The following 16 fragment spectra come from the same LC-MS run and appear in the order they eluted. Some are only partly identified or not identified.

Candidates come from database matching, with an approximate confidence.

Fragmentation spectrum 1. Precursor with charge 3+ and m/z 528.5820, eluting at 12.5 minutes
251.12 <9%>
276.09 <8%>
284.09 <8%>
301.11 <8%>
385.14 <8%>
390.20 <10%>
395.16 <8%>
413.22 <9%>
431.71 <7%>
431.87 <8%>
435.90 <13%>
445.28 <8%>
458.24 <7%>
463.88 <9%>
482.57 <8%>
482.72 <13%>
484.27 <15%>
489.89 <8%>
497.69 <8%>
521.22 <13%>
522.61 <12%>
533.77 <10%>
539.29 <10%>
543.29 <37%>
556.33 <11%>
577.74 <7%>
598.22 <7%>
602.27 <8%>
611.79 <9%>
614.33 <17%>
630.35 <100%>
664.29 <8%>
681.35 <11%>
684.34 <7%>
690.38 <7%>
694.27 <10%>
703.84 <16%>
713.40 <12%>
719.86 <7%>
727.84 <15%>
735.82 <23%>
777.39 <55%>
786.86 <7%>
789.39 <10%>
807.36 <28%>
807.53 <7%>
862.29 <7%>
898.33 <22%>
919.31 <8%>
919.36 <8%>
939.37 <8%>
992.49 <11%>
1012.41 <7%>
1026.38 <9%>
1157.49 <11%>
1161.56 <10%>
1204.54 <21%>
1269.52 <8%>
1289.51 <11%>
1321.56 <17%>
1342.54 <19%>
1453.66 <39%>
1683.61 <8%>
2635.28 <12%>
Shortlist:
#1 LKEGDTM(diox)M(ox)GQQVAK, 40%
Observed mass: 1582.724 Da
Ions assigned:
int(GQQV): 413.22
y4: 445.28
b9-NH3^2+: 497.69
b5: 543.29
y6: 630.35
y13-CH4SO^2+: 703.84
y7-CH4SO: 713.40
y13^2+: 735.82
y7: 777.39
b7: 807.36
y12: 1342.54

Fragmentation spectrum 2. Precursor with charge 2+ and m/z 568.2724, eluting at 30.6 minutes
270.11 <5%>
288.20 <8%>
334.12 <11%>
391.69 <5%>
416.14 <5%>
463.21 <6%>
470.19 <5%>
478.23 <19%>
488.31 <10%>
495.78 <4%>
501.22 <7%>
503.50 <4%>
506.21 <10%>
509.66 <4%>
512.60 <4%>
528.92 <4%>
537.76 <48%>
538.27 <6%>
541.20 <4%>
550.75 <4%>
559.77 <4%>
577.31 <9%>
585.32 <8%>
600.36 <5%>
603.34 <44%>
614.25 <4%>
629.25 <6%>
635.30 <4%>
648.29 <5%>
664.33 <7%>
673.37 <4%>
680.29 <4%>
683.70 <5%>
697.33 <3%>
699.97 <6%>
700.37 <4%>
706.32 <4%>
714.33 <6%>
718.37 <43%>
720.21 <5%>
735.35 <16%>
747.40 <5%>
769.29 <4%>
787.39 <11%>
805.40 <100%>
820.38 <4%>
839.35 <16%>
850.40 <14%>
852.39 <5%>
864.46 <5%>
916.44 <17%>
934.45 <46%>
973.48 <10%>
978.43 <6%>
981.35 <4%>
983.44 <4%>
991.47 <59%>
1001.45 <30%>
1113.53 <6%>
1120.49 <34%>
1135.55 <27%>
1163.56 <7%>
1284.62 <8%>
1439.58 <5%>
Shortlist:
#1 GDLDASVPSM(ox)K, 35%
Observed mass: 1134.530 Da
Ions assigned:
y4: 478.23
p-NH3^2+: 559.77
y5: 577.31
y6: 664.33
y8: 850.40

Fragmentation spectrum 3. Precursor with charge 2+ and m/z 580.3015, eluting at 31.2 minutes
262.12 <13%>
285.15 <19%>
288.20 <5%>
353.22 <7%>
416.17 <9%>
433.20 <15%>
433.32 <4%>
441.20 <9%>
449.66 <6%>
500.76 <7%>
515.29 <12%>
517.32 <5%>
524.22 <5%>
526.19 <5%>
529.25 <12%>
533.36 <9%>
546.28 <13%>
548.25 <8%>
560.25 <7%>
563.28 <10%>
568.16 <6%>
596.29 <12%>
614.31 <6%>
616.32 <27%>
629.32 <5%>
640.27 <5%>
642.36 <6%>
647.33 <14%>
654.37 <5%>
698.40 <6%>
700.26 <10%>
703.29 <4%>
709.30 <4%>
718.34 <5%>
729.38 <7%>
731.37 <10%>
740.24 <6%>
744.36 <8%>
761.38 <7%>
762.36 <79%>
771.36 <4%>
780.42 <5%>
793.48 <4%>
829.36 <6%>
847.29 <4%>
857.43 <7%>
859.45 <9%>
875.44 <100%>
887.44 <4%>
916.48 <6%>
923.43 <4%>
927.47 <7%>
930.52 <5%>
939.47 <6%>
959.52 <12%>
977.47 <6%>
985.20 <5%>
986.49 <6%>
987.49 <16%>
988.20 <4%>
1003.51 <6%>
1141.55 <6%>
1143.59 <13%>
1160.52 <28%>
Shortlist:
#1 K(fo)QLDTLGNDK, 90%
Mass error: +0.3 ppm; Observed mass: 1158.588 Da
Ions assigned:
b2: 285.15
y4-NH3: 416.17
y4: 433.20
y5-NH3: 529.25
y5: 546.28
b5-H2O: 596.29
b5: 614.31
y6-H2O: 629.32
y6: 647.33
y7-H2O: 744.36
y7: 762.36
y8-H2O: 857.43
y8: 875.44
y9-NH3: 986.49
y9: 1003.51

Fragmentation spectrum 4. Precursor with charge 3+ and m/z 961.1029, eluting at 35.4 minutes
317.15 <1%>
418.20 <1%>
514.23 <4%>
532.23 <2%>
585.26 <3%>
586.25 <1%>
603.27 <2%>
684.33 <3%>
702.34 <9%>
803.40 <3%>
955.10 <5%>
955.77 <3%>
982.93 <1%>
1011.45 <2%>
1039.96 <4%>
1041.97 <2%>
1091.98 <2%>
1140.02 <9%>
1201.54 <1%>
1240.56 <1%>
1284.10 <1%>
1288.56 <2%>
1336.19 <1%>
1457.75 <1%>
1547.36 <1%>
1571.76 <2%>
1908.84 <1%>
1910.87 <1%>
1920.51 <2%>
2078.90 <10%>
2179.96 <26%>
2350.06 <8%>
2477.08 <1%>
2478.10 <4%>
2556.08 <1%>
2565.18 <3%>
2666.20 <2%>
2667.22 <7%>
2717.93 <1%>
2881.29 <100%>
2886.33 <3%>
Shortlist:
#1 SQTSQAVTGGHT(fo)QIQAGSHTETVEQDR, 30%
Observed mass: 2880.287 Da
Ions assigned:
y3: 418.20
b5-H2O: 514.23
b5: 532.23
b6-H2O: 585.26
b6-NH3: 586.25
b6: 603.27
b7-H2O: 684.33
b7: 702.34
b8: 803.40
p-H2O^3+: 955.10
y17^2+: 982.93
y18^2+: 1011.45
y19^2+: 1039.96
y21^2+: 1140.02
y10: 1201.54
y11-H2O: 1240.56
y19: 2078.90
y20: 2179.96
y22: 2350.06
y23: 2478.10
y24: 2565.18
y25: 2666.20
y25 isotope: 2667.22

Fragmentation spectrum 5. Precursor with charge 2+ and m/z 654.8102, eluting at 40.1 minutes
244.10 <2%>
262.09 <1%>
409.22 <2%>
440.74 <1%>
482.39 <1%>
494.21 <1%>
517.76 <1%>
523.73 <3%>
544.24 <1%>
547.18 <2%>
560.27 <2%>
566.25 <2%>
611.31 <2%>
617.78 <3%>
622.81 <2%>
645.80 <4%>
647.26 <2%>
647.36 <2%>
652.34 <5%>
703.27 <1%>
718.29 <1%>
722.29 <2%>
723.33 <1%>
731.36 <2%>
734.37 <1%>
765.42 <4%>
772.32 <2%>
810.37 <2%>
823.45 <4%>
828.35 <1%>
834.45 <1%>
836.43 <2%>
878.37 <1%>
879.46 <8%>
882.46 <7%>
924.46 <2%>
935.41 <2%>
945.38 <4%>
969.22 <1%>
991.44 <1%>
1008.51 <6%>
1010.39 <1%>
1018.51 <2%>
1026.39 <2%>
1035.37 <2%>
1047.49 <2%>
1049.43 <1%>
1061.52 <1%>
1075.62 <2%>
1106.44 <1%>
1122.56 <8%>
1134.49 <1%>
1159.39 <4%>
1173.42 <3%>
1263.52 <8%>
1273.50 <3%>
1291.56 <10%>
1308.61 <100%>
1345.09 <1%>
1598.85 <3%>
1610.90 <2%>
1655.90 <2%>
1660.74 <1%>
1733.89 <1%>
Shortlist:
#1 GENEGGIDKFSR, 99%
Mass error: -3.6 ppm; Observed mass: 1307.606 Da; Cleavage: one end was not made by the enzyme
Ions assigned:
y3: 409.22
y11-NH3^2+: 617.78
p-H2O^2+: 645.80
y5: 652.34
y6: 765.42
b8: 772.32
y8: 879.46
y9: 1008.51
b10: 1047.49
y10: 1122.56
b11: 1134.49

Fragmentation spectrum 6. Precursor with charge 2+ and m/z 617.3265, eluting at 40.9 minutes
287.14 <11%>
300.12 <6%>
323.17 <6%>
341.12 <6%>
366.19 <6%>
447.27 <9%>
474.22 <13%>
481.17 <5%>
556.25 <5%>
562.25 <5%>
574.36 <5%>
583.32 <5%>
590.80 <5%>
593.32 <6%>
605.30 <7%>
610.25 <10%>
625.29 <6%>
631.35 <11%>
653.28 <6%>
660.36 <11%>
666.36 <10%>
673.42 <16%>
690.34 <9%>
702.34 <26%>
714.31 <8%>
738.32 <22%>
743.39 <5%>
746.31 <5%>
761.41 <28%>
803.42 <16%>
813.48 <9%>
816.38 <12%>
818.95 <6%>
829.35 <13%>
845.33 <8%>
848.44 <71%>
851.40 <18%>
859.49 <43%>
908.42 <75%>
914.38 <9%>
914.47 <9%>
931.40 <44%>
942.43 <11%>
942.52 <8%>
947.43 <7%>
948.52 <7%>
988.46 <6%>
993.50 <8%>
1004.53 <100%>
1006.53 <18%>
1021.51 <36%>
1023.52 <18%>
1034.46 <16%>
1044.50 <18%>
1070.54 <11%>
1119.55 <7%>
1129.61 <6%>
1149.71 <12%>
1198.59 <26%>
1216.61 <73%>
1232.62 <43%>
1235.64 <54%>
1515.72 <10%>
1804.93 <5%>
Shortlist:
#1 NLM(ox)N(deam)AVVQTVK, 65%
Observed mass: 1232.638 Da
Ions assigned:
y5: 574.36
y6: 673.42
y8: 859.49
y9-CH4SO: 942.52
b9: 988.46
y9: 1006.53
b10-NH3: 1070.54

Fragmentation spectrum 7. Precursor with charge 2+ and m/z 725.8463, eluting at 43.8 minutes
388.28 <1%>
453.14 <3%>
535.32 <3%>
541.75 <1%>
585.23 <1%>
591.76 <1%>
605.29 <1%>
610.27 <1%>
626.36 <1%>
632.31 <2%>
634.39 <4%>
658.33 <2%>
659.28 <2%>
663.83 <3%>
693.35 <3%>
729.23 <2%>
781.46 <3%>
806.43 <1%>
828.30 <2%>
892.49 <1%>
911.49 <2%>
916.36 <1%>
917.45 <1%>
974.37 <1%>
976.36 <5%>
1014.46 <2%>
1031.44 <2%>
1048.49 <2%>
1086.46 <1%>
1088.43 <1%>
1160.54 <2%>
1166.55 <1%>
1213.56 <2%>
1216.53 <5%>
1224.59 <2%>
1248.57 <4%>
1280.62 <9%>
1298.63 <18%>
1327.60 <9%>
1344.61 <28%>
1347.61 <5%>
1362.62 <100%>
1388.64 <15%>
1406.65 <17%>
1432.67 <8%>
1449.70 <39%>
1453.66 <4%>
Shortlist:
#1 TTAENEFVM(ox)LKK and an aluminium ion in place of three protons (+23.958 Da), position not fixed by the fragments, 40%
Observed mass: 1449.678 Da
Ions assigned:
y3: 388.28
y4: 535.32
y5: 634.39
y6: 781.46
b8: 916.36
y8: 1048.49
y9-NH3: 1160.54
y10: 1248.57

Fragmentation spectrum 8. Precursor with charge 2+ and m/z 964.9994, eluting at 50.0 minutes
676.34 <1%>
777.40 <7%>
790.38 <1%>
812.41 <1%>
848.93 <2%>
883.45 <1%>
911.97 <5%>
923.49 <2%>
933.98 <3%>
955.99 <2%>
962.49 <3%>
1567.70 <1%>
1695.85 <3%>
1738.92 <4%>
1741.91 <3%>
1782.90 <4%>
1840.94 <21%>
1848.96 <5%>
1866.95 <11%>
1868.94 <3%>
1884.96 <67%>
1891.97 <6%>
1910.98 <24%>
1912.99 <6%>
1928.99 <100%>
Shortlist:
#1 AAYLQETGKPLDETLKK, carrying an aluminium ion in place of three protons (+23.958 Da) at an undetermined site, 40%
Observed mass: 1927.984 Da
Ions assigned:
b6: 676.34
y14^2+: 812.41
b16-NH3^2+: 883.45
p-H2O^2+: 955.99
b9: 962.49
b16: 1782.90
y16-NH3: 1840.94
p: 1928.99

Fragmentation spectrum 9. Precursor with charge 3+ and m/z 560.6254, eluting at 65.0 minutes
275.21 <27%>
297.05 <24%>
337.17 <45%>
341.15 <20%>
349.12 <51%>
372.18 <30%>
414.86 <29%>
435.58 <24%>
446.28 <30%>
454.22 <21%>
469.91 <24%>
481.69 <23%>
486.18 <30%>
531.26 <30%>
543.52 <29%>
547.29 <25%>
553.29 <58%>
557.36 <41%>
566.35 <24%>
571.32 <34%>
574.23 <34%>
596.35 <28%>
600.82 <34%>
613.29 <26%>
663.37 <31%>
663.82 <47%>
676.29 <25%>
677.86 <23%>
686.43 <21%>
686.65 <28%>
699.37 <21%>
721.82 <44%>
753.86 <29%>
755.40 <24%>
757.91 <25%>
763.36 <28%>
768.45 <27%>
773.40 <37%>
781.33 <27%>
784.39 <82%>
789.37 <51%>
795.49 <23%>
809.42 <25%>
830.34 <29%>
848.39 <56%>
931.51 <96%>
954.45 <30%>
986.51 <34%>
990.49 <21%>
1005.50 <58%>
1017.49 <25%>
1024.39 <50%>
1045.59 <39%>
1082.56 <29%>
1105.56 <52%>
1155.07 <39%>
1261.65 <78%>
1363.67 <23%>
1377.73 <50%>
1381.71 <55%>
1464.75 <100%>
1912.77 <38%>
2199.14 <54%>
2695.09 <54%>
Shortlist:
#1 LGQM(diox)IVDYENPLKK, 30%
#2 SALRM(ox)HQRIHTGEK, 5%
Observed mass: 1678.854 Da
Ions assigned, taking the likeliest candidate:
y2: 275.21
y9^2+: 553.29
y12^2+: 755.40
b7: 789.37
y11-H2O: 1363.67
y11: 1381.71

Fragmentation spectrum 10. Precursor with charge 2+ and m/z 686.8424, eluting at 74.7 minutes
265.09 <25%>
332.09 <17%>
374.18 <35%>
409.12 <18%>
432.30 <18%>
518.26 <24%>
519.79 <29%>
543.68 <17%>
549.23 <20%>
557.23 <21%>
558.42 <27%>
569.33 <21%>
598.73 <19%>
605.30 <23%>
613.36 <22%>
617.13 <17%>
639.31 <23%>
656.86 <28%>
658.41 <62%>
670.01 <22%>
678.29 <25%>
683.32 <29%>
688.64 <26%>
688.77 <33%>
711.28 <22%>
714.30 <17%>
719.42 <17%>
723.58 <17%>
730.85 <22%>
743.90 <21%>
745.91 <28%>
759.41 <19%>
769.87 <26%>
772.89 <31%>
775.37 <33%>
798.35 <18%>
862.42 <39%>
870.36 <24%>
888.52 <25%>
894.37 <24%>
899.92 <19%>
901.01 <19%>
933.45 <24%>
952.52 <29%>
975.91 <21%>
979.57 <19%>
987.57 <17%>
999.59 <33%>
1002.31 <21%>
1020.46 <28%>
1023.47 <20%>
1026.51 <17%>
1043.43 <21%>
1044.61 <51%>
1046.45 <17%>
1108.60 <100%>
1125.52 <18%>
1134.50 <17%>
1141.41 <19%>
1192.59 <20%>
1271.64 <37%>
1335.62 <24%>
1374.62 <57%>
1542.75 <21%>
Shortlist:
#1 TM(diox)GVM(ox)FTPLTVK, 40%
Observed mass: 1371.670 Da
Ions assigned:
b2: 265.09
y6: 658.41
y8-CH4SO: 888.52
y8: 952.52
y10-CH4SO: 1044.61
y10: 1108.60
y11: 1271.64

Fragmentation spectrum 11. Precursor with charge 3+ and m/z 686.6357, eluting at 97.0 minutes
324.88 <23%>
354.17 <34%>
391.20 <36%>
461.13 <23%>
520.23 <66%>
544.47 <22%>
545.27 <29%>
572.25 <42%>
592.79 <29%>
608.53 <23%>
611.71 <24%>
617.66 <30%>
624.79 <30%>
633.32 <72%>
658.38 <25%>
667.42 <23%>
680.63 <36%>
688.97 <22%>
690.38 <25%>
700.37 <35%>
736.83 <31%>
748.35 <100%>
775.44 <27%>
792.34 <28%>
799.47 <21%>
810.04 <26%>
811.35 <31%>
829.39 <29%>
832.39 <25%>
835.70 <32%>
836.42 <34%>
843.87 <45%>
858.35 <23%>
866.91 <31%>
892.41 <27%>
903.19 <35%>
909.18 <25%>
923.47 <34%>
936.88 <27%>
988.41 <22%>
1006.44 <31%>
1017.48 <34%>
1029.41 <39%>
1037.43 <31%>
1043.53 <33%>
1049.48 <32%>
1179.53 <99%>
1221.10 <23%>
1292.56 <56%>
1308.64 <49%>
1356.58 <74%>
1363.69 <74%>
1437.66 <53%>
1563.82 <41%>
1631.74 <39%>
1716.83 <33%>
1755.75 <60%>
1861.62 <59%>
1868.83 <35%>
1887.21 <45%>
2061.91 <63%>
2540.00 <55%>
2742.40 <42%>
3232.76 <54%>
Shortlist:
#1 ELESQISELQEDLESER and an aluminium ion in place of three protons (+23.958 Da), position not fixed by the fragments, 40%
Observed mass: 2056.885 Da
Ions assigned:
b3-H2O: 354.17
y3: 391.20
y4: 520.23
y5: 633.32
p-H2O^3+: 680.63
y6: 748.35
y14^2+: 843.87
y8: 1029.41
b11-H2O: 1292.56

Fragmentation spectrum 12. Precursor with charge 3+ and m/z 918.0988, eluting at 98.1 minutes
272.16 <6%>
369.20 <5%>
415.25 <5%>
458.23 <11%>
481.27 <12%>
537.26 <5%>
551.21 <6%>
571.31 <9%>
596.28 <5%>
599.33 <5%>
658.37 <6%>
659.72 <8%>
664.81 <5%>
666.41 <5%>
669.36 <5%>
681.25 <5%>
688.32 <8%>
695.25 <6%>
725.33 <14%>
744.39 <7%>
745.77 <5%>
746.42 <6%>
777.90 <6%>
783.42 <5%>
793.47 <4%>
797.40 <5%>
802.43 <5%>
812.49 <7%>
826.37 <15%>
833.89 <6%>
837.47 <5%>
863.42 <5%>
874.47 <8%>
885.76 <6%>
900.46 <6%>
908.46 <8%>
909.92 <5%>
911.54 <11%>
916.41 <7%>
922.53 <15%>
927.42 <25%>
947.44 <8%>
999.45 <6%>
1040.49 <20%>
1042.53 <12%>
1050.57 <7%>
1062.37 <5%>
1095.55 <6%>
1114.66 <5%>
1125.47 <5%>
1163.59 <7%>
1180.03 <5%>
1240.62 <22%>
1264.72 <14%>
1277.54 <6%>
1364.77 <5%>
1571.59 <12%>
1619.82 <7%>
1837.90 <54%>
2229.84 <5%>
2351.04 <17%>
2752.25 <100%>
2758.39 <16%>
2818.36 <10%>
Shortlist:
#1 ARSM(ox)DSS(ph)DLSDGAVTLQEYLELKK, 30%
#2 ARS(ph)M(ox)DSSDLSDGAVTLQEYLELKK, 25%
#3 ARSM(ox)DS(ph)SDLSDGAVTLQEYLELKK, 20%
#4 ARSM(ox)DSSDLS(ph)DGAVTLQEYLELKK, 15%
Observed mass: 2751.275 Da
Ions assigned, taking the likeliest candidate:
b12^2+: 659.72
b13^2+: 695.25
y13^2+: 746.42
y6: 793.47
y7: 922.53
y8: 1050.57
y10: 1264.72
b15-H2O: 1571.59
p: 2752.25

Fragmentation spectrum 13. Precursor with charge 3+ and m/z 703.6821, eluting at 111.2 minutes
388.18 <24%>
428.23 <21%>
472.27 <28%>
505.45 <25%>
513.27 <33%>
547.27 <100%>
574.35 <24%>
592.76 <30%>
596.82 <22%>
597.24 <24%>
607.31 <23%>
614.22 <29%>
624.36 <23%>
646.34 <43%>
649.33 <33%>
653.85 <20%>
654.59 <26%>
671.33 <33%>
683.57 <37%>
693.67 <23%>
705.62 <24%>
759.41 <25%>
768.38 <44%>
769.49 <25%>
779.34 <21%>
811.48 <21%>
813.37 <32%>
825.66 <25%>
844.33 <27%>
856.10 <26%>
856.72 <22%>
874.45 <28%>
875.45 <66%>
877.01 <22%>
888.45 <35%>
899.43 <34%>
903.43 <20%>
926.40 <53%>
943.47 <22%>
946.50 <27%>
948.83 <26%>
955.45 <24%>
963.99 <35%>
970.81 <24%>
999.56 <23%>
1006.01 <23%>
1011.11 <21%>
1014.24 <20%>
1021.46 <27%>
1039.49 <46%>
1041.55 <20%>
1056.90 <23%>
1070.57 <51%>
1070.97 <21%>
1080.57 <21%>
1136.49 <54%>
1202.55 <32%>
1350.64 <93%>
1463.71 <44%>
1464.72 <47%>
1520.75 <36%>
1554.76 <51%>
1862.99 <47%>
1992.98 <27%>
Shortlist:
#1 VASESVSLELPVDIVPDSTK with an aluminium ion in place of three protons (+23.958 Da); the site is not settled, 40%
Observed mass: 2108.024 Da
Ions assigned:
y5: 547.27
b6: 597.24
y6: 646.34
y7: 759.41
b8-H2O: 779.34
y8: 874.45
b9: 926.40
b10: 1039.49
y10: 1070.57
b13: 1350.64
b14: 1463.71
b14 isotope: 1464.72

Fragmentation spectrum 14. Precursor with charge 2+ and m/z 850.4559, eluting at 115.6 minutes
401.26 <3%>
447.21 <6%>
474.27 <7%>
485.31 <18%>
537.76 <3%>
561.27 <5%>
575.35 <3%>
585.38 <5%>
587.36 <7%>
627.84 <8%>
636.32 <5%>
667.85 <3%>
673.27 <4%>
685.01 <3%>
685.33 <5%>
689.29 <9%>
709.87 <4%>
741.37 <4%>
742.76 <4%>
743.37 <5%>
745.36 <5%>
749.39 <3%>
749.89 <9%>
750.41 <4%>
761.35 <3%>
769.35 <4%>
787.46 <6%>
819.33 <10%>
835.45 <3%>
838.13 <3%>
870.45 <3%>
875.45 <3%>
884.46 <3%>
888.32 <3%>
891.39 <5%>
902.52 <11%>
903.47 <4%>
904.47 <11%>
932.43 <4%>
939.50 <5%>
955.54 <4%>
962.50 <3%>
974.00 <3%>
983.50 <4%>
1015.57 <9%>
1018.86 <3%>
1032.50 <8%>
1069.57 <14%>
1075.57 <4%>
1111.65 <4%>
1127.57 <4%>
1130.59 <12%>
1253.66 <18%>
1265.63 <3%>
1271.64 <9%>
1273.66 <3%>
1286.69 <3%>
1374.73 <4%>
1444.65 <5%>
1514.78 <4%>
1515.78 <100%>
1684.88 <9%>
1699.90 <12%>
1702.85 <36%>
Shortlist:
#1 ALPFW(ox)NEEIVPQIK, 40%
Observed mass: 1698.897 Da
Ions assigned:
y4: 485.31
y11^2+: 709.87
b6: 745.36
y12-H2O^2+: 749.39
y8: 955.54
y10-H2O: 1253.66
y12: 1515.78
p: 1699.90

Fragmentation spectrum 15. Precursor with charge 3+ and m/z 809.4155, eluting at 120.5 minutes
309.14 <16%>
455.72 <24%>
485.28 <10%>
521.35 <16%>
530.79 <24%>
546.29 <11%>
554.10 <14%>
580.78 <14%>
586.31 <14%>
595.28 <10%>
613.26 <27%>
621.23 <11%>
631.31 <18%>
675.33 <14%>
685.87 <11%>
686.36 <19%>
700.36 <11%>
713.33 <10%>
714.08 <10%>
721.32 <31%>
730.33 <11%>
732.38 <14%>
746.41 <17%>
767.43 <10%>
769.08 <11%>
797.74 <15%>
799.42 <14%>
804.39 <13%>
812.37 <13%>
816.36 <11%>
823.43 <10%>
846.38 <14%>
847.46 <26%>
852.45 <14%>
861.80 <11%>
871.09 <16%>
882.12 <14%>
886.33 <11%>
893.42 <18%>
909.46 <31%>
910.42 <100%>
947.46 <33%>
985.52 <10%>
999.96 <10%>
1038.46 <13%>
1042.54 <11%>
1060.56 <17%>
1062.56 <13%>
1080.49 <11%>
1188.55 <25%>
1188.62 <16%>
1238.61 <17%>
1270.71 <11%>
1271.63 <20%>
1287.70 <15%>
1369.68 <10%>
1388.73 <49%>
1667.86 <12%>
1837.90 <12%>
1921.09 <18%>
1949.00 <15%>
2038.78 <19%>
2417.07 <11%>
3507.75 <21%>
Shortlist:
#1 LLDFGSLSNLQVTQPTVGM(ox)N(deam)FK, 70%
Observed mass: 2425.225 Da
Ions assigned:
y8^2+: 455.72
b5: 546.29
y5: 613.26
y12-NH3^2+: 675.33
b7: 746.41
y8: 910.42
b9: 947.46
y9: 1038.46
b10-H2O: 1042.54
b10: 1060.56
b11: 1188.62
y11: 1238.61
b12: 1287.70
b13: 1388.73

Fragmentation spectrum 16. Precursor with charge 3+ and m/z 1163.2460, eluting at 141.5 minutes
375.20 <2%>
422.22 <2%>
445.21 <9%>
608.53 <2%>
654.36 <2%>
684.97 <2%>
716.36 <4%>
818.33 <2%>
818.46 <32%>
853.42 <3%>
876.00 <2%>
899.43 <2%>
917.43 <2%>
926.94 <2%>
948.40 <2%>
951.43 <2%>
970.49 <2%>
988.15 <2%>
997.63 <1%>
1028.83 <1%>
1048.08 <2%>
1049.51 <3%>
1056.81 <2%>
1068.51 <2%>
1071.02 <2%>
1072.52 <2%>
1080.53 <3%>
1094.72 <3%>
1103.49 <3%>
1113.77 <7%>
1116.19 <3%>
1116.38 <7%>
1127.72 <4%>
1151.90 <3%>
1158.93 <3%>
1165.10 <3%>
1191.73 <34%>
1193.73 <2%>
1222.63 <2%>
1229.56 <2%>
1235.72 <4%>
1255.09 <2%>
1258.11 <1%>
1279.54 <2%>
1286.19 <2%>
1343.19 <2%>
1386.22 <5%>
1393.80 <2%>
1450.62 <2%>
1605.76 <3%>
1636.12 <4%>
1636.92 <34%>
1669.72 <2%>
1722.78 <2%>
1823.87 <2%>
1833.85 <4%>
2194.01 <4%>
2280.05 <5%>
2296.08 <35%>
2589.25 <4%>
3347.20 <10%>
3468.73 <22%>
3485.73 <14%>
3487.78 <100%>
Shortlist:
#1 STWEVISNSEDFKN(deam)TIPM(ox)VTPPPPPVFSLLK, 25%
#2 STWEVISNSEDFKNTIPM(ox)VTPPPPPVFSLLK at M+1, 25%
Observed mass: 3486.716 Da
Ions assigned, taking the likeliest candidate:
int(PM(ox)VT): 445.21
b6: 716.36
y15^2+: 818.46
b8-H2O: 899.43
b8: 917.43
b16^2+: 926.94
y11: 1191.73
y23^2+: 1286.19
y24^2+: 1343.19
b29-H2O^2+: 1605.76
b15-NH3: 1722.78
b20-NH3: 2280.05
p: 3487.78

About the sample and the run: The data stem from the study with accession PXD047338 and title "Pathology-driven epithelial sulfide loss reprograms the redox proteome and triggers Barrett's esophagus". Sample organism: Homo sapiens. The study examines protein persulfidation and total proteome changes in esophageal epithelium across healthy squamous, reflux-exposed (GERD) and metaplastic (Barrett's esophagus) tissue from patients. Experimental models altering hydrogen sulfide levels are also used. Recorded for this sample: material: esophageal biopsy. Protein digestion was performed with trypsin. The measurements were made on timsTOF Pro 2.